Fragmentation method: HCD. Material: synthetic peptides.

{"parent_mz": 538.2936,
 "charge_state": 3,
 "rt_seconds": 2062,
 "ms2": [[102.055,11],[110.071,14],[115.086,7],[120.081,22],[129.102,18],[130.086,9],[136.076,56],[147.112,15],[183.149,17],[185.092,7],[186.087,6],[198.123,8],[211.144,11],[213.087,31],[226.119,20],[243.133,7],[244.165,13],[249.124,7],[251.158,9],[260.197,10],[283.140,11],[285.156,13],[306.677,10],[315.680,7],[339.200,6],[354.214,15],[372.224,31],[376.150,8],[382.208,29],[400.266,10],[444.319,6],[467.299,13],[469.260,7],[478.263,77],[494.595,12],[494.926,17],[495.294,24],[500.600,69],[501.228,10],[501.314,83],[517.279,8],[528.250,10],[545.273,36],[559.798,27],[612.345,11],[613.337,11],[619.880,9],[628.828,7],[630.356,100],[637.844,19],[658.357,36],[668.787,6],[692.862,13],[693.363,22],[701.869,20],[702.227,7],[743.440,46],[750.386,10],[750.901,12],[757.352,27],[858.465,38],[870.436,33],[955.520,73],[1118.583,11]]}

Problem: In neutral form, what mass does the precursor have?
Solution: In daltons, 1611.859, from (m/z − 1.00728) × 3.

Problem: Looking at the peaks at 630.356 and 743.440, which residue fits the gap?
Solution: That is a gap of 113.084, so it matches leucine or isoleucine (L/I) (residue mass 113.084).

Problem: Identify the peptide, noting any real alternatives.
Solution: {"LPQGVYPDLETRPK": 0.99}

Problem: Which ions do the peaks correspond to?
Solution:
102.055	immonium E
129.102	y1-H2O
130.086	y1-NH3
136.076	immonium Y
147.112	y1
183.149	a2
185.092	internal-PD-CO
186.087	internal-QG
198.123	internal-PQ-CO
211.144	b2
213.087	internal-PD
226.119	internal-PQ
243.133	internal-LE
244.165	y2
251.158	y4^2+
283.140	internal-PQG
285.156	internal-QGV
306.677	y5-H2O^2+
315.680	y5^2+
339.200	b3
372.224	y6^2+
376.150	internal-YPD
382.208	internal-PQGV
400.266	y3
467.299	a5
469.260	y8-H2O^2+
478.263	y8^2+
495.294	b5
500.600	y13^3+
501.314	y4
545.273	internal-PQGVY
559.798	y9^2+
612.345	y5-H2O
630.356	y5
637.844	y11^2+
658.357	b6
692.862	y12-H2O^2+
693.363	y12-H2O^2+ isotope
701.869	y12^2+
743.440	y6
858.465	y7
870.436	b8
955.520	y8
1118.583	y9